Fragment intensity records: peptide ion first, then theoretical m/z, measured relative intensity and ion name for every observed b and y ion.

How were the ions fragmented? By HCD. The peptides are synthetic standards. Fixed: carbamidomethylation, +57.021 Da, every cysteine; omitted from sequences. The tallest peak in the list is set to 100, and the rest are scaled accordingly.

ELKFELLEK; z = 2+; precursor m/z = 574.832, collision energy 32
147.113   61 (y1)
243.134   15 (b2)
276.155   42 (y2)
371.229   4 (b3)
389.239   26 (y3)
453.768   67 (y7^2)
502.324   29 (y4)
510.310   23 (y8^2)
518.297   14 (b4)
631.366   50 (y5)
647.340   6 (b5)
760.424   19 (b6)
778.435   100 (y6)
873.508   5 (b7)
906.529   42 (y7)
1002.551   4 (b8)
1019.614   1 (y8)

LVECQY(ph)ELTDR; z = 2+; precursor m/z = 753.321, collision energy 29
175.119   41 (y1)
213.160   85 (b2)
290.146   31 (y2)
342.202   28 (b3)
391.194   76 (y3)
502.233   6 (b4)
502.708   23 (y7^2)
504.278   46 (y4)
582.723   95 (y8^2)
633.320   43 (y5)
647.245   52 (y9^2)
696.779   18 (y10^2)
876.350   100 (y6)
1004.408   42 (y7)
1164.439   79 (y8)
1293.482   84 (y9)

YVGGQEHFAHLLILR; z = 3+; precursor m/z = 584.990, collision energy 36
175.119   37 (y1)
263.139   23 (b2)
288.203   17 (y2)
382.761   8 (y6^2)
401.287   21 (y3)
491.813   7 (y8^2)
514.371   33 (y4)
560.343   36 (y9^2)
624.864   14 (y10^2)
627.455   32 (y5)
717.404   13 (y12^2)
745.915   100 (y13^2)
764.514   41 (y6)
795.449   19 (y14^2)
835.551   86 (y7)
982.620   91 (y8)
1119.679   36 (y9)
1248.721   12 (y10)